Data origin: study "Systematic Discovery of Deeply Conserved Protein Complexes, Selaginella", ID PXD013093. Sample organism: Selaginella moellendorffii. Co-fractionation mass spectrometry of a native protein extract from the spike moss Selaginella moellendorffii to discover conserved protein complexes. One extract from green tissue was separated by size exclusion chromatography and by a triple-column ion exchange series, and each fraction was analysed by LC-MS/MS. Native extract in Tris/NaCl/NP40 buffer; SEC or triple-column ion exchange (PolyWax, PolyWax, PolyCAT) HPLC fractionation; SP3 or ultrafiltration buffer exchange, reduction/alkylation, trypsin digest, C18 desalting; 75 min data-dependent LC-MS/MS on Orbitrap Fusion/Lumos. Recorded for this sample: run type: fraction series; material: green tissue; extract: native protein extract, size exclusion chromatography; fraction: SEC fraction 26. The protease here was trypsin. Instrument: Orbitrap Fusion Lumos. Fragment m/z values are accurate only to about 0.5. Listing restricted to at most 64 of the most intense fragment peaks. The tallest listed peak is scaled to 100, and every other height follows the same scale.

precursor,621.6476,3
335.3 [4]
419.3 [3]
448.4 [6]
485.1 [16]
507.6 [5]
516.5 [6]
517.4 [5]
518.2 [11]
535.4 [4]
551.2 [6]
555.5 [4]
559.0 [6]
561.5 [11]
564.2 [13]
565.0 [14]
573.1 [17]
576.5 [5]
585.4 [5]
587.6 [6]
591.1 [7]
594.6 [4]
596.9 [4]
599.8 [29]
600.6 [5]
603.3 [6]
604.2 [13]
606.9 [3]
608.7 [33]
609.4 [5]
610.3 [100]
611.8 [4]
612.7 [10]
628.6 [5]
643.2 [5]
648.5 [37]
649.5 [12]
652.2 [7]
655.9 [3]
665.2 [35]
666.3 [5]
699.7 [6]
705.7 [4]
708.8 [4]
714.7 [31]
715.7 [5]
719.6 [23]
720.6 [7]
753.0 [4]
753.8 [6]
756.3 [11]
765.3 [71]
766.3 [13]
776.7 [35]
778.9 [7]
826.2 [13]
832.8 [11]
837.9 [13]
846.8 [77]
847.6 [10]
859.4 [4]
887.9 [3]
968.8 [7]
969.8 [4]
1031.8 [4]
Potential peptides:
- GNYTVMHLDLASLDSVK: firm, 99%
Modifications: none | Formula: C81H131N21O27S | Calculated mass: 1861.9244 Da | Mass error: -1.8 ppm | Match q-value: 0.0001 | Observed mass: 1861.921 Da | Order taken from the database: G1-N2, M6-D9, D14-K17
Peak labels:
335.3 [4] (b3)
419.3 [3] (b4-NH3)
448.4 [6] (y4)
485.1 [16] (none)
507.6 [5] (none)
516.5 [6] (b9++)
517.4 [5] (none)
518.2 [11] (b5-NH3)
535.4 [4] (b5)
551.2 [6] (none)
555.5 [4] (none)
559.0 [6] (none)
561.5 [11] (y5)
564.2 [13] (none)
565.0 [14] (y15+++)
573.1 [17] (b10++)
576.5 [5] (none)
585.4 [5] (none)
587.6 [6] (none)
591.1 [7] (none)
594.6 [4] (none)
596.9 [4] (none)
599.8 [29] (y11++ or b11-H2O++)
600.6 [5] (none)
603.3 [6] (none)
604.2 [13] (none)
606.9 [3] (none)
608.7 [33] (b11++)
609.4 [5] (none)
610.3 [100] (none)
611.8 [4] (none)
612.7 [10] (none)
628.6 [5] (none)
643.2 [5] (none)
648.5 [37] (y6)
649.5 [12] (y6 iso1)
652.2 [7] (b12++)
655.9 [3] (none)
665.2 [35] (y12++)
666.3 [5] (none)
699.7 [6] (none)
705.7 [4] (none)
708.8 [4] (b13++)
714.7 [31] (y13++)
715.7 [5] (none)
719.6 [23] (y7)
720.6 [7] (y7 iso1)
753.0 [4] (none)
753.8 [6] (none)
756.3 [11] (none)
765.3 [71] (y14++)
766.3 [13] (none)
776.7 [35] (none)
778.9 [7] (none)
826.2 [13] (none)
832.8 [11] (y8)
837.9 [13] (y15-H2O++)
846.8 [77] (y15++)
847.6 [10] (none)
859.4 [4] (none)
887.9 [3] (none)
968.8 [7] (none)
969.8 [4] (none)
1031.8 [4] (b9)